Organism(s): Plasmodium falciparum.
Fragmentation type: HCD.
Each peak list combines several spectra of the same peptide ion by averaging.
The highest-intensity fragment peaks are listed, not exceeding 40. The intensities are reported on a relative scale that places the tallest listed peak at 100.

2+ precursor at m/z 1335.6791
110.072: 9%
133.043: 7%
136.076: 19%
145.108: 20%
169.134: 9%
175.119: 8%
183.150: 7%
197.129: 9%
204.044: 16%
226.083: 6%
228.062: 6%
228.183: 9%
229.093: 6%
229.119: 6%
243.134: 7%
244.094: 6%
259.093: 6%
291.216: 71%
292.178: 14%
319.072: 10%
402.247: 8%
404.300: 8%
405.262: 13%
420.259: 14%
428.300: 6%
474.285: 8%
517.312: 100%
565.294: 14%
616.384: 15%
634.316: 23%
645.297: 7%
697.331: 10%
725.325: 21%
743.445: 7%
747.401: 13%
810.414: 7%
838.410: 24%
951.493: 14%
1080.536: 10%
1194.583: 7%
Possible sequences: {"[+144.1021]-FLC[+57.0215]C[+57.0215]LLENYQNGEGIVVPEK[+144.1021]": "secure"}
PTMs: an iTRAQ 4-plex tag on the N-terminus, carbamidomethylation on C3, carbamidomethylation on C4 and an iTRAQ 4-plex tag on K20
Elemental formula: C113[13C]6H188N28[15N]2O35S2
Peak identities: {"291.216": "y1", "420.259": "y2", "517.312": "y3", "616.384": "y4", "292.178": "b1", "405.262": "b2", "565.294": "b3", "725.325": "b4", "838.410": "b5", "951.493": "b6", "1080.536": "b7", "1194.583": "b8", "402.247": "y2-18", "697.331": "a4", "810.414": "a5", "169.134": "VP-28 internal", "197.129": "VP internal", "226.083": "EN-18 internal", "243.134": "LE internal", "244.094": "EN internal", "133.043": "C(cam) immonium", "136.076": "Y immonium", "145.108": "cleaved tag"}